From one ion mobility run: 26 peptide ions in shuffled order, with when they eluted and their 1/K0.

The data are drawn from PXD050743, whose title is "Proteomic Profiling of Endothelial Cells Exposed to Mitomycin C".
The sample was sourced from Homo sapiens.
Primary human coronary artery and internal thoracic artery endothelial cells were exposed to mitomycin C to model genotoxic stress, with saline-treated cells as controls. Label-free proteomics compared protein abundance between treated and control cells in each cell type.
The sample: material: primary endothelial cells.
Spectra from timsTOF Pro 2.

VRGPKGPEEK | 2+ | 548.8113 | 5.6 min | 0.851
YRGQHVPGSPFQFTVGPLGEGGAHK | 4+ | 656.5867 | 35.5 min | 0.959
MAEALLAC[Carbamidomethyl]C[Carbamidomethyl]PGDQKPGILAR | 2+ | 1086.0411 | 35.0 min | 1.256
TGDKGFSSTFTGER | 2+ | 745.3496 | 15.4 min | 0.979
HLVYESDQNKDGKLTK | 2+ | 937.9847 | 8.5 min | 1.138
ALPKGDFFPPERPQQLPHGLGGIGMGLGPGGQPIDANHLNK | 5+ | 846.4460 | 47.1 min | 1.090
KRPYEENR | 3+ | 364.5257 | 2.7 min | 0.696
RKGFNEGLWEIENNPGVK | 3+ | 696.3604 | 29.7 min | 0.876
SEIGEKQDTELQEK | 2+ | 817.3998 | 9.5 min | 1.015
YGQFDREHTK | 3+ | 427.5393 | 6.7 min | 0.690
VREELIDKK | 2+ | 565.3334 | 7.8 min | 0.901
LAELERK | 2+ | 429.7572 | 10.7 min | 0.787
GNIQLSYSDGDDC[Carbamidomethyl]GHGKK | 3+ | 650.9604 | 11.8 min | 0.856
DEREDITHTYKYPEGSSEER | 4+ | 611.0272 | 13.6 min | 0.900
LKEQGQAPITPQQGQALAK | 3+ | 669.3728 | 16.6 min | 0.914
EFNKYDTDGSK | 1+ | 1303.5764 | 7.4 min | 1.544
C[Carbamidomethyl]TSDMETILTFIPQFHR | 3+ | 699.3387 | 59.9 min | 0.950
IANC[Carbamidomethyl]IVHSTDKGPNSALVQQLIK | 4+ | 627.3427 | 36.6 min | 0.879
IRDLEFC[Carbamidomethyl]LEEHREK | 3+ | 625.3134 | 20.6 min | 0.884
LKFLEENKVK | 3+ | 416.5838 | 15.1 min | 0.723
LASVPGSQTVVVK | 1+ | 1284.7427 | 22.4 min | 1.556
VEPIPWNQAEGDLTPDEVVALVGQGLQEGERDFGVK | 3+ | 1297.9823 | 63.1 min | 1.360
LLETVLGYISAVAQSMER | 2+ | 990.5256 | 64.2 min | 1.276
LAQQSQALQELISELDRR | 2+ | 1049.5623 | 55.7 min | 1.278
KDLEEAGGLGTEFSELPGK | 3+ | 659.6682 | 35.2 min | 0.953
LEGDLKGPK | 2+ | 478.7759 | 8.4 min | 0.852